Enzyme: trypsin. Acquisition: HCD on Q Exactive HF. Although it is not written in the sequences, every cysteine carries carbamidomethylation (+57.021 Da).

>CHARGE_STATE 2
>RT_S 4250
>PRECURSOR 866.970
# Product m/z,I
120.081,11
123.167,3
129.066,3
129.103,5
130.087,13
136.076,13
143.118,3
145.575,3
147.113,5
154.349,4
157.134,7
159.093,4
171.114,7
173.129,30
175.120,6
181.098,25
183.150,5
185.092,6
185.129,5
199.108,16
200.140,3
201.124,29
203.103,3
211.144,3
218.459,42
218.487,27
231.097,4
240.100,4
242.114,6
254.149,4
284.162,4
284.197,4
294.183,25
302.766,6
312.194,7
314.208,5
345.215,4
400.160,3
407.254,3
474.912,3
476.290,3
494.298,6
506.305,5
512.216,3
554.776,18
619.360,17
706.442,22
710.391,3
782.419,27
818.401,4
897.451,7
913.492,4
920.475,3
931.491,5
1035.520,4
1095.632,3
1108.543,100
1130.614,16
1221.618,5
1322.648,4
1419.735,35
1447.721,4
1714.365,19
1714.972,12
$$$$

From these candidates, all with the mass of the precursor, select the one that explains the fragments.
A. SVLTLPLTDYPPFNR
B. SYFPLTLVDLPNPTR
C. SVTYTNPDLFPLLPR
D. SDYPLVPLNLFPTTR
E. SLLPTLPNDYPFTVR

SLLPTLPNDYPFTVR, choice E. Matched b and y ions per candidate: 1 for A, 1 for B, 1 for C, 1 for D and 10 for E.

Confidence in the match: 99%
Ions assigned: 120.081 -> imm. F; 136.076 -> imm. Y; 171.114 -> int PT-CO; 173.129 -> a_2; 175.120 -> y_1; 181.098 -> int PT-H2O; 183.150 -> int LP-CO; 199.108 -> int PT; 201.124 -> b_2; 211.144 -> int LP; 294.183 -> int LPT-H2O; 312.194 -> int LPT; 314.208 -> b_3; 494.298 -> b_5-H2O; 554.776 -> y_9^2; 619.360 -> y_5; 782.419 -> y_6; 897.451 -> y_7; 1108.543 -> y_9; 1221.618 -> y_10; 1419.735 -> y_12